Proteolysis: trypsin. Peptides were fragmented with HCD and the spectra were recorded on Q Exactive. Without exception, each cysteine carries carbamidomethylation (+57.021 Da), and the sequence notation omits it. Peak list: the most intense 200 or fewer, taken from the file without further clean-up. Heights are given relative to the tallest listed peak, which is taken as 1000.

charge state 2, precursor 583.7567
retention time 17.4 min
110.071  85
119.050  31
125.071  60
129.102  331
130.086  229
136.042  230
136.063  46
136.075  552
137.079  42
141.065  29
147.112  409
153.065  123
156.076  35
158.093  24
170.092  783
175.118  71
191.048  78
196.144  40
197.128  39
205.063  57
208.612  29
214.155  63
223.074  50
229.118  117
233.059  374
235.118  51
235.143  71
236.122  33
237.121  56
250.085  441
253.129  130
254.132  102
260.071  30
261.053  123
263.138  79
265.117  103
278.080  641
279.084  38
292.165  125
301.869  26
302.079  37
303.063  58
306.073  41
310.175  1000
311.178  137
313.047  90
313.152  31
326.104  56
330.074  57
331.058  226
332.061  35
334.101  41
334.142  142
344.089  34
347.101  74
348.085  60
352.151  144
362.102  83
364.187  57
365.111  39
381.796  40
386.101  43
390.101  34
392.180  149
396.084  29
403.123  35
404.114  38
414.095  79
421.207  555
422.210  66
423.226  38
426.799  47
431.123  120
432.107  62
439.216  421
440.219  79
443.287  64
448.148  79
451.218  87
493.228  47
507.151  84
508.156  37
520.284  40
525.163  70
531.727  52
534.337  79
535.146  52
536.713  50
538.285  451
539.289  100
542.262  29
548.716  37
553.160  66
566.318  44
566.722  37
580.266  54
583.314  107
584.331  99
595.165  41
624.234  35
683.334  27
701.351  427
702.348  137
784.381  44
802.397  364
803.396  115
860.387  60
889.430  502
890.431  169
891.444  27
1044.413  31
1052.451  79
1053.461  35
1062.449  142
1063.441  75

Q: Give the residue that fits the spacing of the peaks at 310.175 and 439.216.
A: Observed difference: 129.041. Matching residue: glutamate (E). Residue mass: 129.043.

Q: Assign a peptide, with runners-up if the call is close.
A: NM(diox)STYVEYK (0.90)

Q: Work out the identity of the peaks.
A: 310.175: y2; 278.080: b2; 421.207: y3-18; 136.075: imm Y; 889.430: y7; 538.285: y4; 250.085: a2; 701.351: y5; 439.216: y3; 147.112: y1; 802.397: y6; 129.102: y1-18; 130.086: y1-17; 890.431: y7+i; 392.180: int YVE; 352.151: int STY; 311.178: y2+i; 702.348: y5+i; 292.165: y2-18; 261.053: b2-17; 229.118: int VE; 803.396: y6+i; 265.117: int TY; 539.289: y4+i; 451.218: int STYV; 448.148: b4-18; 440.219: y3+i; 263.138: int YV; 1052.451: y8; 347.101: b3-18; 235.143: int YV-28; 422.210: y3-18+i; 348.085: b3-17; 364.187: int TYV; 237.121: int TY-28; 493.228: int TYVE; 784.381: y6-18; 137.079: imm Y+i; 365.111: b3; 279.084: b2+i; 1053.461: y8+i; 260.071: b2-18; 683.334: y5-18

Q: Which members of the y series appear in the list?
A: y1, y2, y3, y4, y5, y6, y7 and y8.

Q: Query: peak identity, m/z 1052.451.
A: That peak, m/z 1052.451, is y8: the last 8 residues (MSTYVEYK), charge 1+.

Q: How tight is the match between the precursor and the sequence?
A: Using the theoretical m/z of 583.7553, one obtains an error of +2.3 ppm.